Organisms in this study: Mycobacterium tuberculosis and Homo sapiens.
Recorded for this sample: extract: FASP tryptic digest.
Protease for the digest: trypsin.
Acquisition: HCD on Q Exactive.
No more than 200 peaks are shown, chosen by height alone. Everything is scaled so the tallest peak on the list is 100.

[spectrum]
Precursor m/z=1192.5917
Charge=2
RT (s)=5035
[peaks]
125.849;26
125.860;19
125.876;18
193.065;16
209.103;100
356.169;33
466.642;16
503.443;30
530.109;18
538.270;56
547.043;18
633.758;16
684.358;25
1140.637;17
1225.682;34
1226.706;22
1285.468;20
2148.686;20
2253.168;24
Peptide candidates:
1. AHFSISNSAEDPFIAIHAESKL - 0.60
Fragment annotation:
209.103 → b2
356.169 → b3
538.270 → b5-18
684.358 → y6
1225.682 → y11